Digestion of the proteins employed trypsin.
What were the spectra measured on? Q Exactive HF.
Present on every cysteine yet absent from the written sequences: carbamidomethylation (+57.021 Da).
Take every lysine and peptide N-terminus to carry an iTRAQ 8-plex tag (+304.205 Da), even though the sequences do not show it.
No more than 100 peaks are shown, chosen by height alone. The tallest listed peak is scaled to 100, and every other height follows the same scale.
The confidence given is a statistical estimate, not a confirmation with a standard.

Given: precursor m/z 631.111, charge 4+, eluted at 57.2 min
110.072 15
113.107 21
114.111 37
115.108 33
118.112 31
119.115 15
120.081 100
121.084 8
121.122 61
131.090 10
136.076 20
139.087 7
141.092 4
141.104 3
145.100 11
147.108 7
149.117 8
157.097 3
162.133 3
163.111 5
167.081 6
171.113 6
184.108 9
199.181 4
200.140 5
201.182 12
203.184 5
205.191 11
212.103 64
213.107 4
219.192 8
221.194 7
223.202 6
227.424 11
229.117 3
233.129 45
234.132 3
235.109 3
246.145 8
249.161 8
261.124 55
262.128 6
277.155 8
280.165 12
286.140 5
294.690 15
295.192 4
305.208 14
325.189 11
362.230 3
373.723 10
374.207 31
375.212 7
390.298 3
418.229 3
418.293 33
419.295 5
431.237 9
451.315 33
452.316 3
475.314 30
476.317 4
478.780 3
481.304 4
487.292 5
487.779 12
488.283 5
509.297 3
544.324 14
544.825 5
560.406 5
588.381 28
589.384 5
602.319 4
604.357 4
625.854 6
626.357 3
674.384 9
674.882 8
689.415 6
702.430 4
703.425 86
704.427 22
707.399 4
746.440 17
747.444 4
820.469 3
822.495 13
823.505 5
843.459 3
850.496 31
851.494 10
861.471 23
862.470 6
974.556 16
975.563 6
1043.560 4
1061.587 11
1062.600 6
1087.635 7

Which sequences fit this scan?
1. LGLDFPNLPYLIDGTHK (0.99)

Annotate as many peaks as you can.
imm. H (110.072), tag reporter (113.107), tag reporter (114.111), tag reporter (115.108), tag reporter (118.112), tag reporter (119.115), tag reporter (121.122), imm. Y (136.076), GL internal (171.113), PN-CO internal (184.108), PN internal (212.103), PN internal iso1 (213.107), LD internal (229.117), PY-CO internal (233.129), PY-CO internal iso1 (234.132), PY internal (261.124), PY internal iso1 (262.128), YL internal (277.155), GLD internal (286.140), y(2)++ (294.690), y(2)++ iso1 (295.192), y(4)++ (373.723), LPY internal (374.207), LPY internal iso1 (375.212), a(1) (390.298), b(1) (418.293), b(1) iso1 (419.295), y(5)++ (431.237), y(1) (451.315), y(1) iso1 (452.316), b(2) (475.314), b(2) iso1 (476.317), y(6)-H2O++ (478.780), y(6)++ (487.779), y(6)++ iso1 (488.283), y(7)++ (544.324), y(7)++ iso1 (544.825), a(3) (560.406), PYLID internal (602.319), y(8)++ (625.854), y(8)++ iso1 (626.357), y(9)++ (674.384), y(9)++ iso1 (674.882), y(3) (689.415), b(4) (703.425), b(4) iso1 (704.427), y(4) (746.440), y(4) iso1 (747.444), a(5) (822.495), a(5) iso1 (823.505), y(5)-H2O (843.459), b(5) (850.496), b(5) iso1 (851.494), y(5) (861.471), y(5) iso1 (862.470), y(6) (974.556), y(6) iso1 (975.563), y(16)-H2O++ (1043.560), b(7) (1061.587), y(7) (1087.635)

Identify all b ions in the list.
b1, b2, b4, b5 and b7.

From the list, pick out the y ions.
y1, y2, y3, y4, y5, y6, y7, y8 and y9.